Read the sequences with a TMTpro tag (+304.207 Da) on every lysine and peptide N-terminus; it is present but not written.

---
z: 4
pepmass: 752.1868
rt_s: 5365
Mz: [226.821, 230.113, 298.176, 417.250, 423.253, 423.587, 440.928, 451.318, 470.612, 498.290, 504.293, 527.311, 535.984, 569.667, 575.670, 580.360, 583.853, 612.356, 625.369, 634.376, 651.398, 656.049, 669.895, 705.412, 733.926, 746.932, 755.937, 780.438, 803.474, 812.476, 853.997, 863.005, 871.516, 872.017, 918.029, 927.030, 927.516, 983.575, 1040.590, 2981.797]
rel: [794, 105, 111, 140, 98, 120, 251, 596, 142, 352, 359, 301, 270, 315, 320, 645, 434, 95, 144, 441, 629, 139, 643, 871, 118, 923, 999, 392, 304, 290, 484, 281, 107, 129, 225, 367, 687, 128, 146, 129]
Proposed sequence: SKNDITAATLTQIIFEAEK - 99%
Modified residues: only the fixed ones
Molecular formula: C116[13C]21H228N26[15N]6O41
Theoretical neutral mass: 3004.7266 Da
Intensity explained: 72%
Bonds covered: 15 of 18
Protein match: Putative regulator for granula-associated protein (Bd0223, Q6MR75)
Residues: 58-76
Protein's organism: Bdellovibrio bacteriovorus
Precursor neutral mass: 3004.718 Da
Order not shown by the fragments: S1-D4
Annotated peaks:
y1	451.32
y2	580.36
y3	651.40
y4	780.44
y5	927.52
y6	1040.59
b4^2+	527.31
b5^2+	583.85
b6^2+	634.38
b7^2+	669.90
b8^2+	705.41
b9^2+	755.94
b10^2+	812.48
b11^2+	863.01
b12^2+	927.03
b13^2+	983.58
b6-H2O^2+	625.37
b9-H2O^2+	746.93
b10-H2O^2+	803.47
b11-H2O^2+	854.00
b12-H2O^2+	918.03
internal-TQ	230.11

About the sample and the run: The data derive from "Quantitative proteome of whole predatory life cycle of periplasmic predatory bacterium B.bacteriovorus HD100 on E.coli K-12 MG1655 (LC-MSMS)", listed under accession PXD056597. The biological material was derived from Bdellovibrio bacteriovorus HD100. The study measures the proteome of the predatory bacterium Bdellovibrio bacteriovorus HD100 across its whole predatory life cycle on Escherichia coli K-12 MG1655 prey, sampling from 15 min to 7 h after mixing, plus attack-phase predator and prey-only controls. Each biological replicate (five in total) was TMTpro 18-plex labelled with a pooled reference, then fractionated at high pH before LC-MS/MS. Experimental condition: strain: HD100 and K-12 MG1655; material: cell pellet; genotype: wild type; medium: Ca/HEPES buffer. Peptides were produced with trypsin as the protease. Tandem mass spectra were obtained on Orbitrap Fusion Lumos.